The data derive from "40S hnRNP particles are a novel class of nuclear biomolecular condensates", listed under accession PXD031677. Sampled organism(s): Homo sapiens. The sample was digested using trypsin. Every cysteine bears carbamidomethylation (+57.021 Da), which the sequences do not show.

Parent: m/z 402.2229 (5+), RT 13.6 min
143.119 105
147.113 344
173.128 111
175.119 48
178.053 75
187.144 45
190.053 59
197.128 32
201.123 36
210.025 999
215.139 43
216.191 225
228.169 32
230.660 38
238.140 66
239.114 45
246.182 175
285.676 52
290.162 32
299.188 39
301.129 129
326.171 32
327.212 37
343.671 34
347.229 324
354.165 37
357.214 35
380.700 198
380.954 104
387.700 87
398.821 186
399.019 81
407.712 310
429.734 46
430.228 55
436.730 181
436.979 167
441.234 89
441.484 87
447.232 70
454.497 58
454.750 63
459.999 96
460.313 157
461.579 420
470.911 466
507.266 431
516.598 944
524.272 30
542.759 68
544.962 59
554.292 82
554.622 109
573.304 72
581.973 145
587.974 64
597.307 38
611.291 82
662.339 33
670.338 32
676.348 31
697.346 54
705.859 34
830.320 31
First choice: RAVSREDSQRPGAHLTVK, 0.99
Formula: C83H143N31O27; Calculated mass: 2006.0770 Da; Mass error: +0.6 ppm; Backbone bonds with an ion: 9 of 17; Residues whose order the peaks leave open: R1-V3, S4-R5, E6-D7, S8-G12
Annotation:
147.113  y1
173.128  internal-TV-CO
187.144  internal-LT-CO
197.128  internal-LT-H2O
201.123  internal-TV
215.139  internal-LT
228.169  y2-H2O
230.660  y4 2+
246.182  y2
285.676  b5 2+
299.188  y5 2+
327.212  b3
347.229  y3
398.821  p-NH3 5+
399.019  p-NH3 5+ M+1
407.712  b7 2+
447.232  b12 3+
460.313  y4
470.911  b13 3+
516.598  b14 3+
554.292  b15 3+
554.622  b15 3+ M+1
587.974  b16 3+
670.338  b12 2+
697.346  b13-NH3 2+
705.859  b13 2+